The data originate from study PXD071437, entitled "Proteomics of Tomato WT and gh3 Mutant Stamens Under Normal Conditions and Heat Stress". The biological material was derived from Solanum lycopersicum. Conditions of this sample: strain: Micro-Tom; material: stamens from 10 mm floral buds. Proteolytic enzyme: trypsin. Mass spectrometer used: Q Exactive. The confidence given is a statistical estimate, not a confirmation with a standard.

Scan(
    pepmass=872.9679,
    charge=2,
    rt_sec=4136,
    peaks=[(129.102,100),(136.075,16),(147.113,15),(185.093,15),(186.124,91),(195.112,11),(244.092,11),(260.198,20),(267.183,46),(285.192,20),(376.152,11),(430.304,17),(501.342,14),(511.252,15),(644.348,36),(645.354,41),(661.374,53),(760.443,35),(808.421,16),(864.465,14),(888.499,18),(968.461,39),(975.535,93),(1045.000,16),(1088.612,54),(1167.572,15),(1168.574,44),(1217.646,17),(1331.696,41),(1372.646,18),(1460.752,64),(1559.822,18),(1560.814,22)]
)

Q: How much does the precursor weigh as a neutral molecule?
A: 1743.921 Da, where the mass equals 2 times (m/z − 1.00728).

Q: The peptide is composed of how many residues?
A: 16 residues long.

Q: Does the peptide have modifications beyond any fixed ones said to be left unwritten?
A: Yes, it bears carbamidomethylation on C11.

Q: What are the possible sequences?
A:
1. GKVENELSQVC[+57.0215]AGILK | secure, 99%

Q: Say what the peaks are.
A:
y1-H2O 129.102
y1 147.113
b2 186.124
int. EN 244.092
y2 260.198
b3-H2O 267.183
b3 285.192
y4 430.304
y5 501.342
b5-NH3 511.252
y6-NH3 644.348
y6 661.374
y7 760.443
precursor-NH3^2 864.465
y8 888.499
b9-NH3 968.461
y9 975.535
y10 1088.612
y11 1217.646
y12 1331.696
b13 1372.646
y13 1460.752
y14 1559.822
y14 13C 1560.814

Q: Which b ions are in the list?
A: b2, b3 and b13.

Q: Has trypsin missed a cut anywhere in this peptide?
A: The chain stayed uncut after K2, which makes 1.

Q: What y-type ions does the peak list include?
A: y1, y2, y4, y5, y6, y7, y8, y9, y10, y11, y12, y13 and y14.